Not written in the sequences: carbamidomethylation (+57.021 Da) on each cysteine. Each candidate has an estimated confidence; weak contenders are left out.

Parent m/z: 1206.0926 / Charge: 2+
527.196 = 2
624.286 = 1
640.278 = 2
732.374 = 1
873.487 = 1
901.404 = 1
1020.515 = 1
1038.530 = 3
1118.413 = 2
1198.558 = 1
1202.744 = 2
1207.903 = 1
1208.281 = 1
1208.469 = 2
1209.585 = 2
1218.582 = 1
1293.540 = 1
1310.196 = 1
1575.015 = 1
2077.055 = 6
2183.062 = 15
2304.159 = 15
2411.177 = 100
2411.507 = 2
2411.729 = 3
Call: VEPGSTCAVFGLGGVGLAVIM[Dioxidation]GCK - very low, 35%
Neutral mass: 2410.171 Da
Peak labels: 2411.177 [p], 2183.062 [y22], 527.196 [y4], 640.278 [y5], 901.404 [b9], 1218.582 [b12]

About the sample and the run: Sample species: Mus musculus. The proteins underwent trypsin digestion. MS/MS acquired on timsTOF Pro. The peak lists were processed by MaxQuant, which moves fragments of known charge to their 1+ m/z.